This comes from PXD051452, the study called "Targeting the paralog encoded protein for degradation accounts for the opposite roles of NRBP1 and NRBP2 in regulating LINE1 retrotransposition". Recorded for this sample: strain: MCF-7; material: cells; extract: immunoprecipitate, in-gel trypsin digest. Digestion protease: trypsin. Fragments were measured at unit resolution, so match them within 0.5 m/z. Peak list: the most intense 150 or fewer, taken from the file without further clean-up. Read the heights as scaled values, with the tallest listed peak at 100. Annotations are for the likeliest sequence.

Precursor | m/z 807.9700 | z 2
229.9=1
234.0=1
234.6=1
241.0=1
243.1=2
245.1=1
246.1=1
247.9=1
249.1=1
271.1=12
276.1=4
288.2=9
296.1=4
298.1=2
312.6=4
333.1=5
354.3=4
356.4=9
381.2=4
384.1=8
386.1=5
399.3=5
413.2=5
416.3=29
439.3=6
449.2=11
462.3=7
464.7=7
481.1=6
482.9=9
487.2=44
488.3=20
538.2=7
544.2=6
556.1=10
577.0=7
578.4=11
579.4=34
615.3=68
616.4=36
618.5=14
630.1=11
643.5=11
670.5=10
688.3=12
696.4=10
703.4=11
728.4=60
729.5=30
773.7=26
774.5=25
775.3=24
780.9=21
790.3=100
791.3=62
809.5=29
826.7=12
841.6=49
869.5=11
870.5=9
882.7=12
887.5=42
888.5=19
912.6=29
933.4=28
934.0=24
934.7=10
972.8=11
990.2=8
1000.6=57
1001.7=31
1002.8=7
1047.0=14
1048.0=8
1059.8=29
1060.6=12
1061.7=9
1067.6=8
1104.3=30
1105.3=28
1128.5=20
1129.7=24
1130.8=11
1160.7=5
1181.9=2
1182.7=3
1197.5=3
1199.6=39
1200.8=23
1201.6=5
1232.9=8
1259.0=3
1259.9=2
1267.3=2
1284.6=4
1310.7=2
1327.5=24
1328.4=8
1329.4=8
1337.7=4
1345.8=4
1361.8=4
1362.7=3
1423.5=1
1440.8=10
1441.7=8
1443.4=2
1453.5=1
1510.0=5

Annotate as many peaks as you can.
615.3: y5
728.4: y6
1000.6: b10
841.6: y7
487.2: y4
887.5: b9
1199.6: b12
616.4: y5 M+1
1001.7: b10 M+1
729.5: y6 M+1
1059.8: y9
416.3: y3
912.6: y8
774.5: b8
1200.8: b12 M+1
1128.5: b11
888.5: b9 M+1
1060.6: y9 M+1
271.1: b3
869.5: b9-H2O
703.4: b7
1440.8: b14
288.2: y2
384.1: b4
1441.7: b14 M+1
538.2: b6-H2O
399.3: y3-NH3
1182.7: b12-NH3
1310.7: b13-NH3
243.1: a3

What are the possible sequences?
AAQLTAFALLQAQLR
Probability: 0.99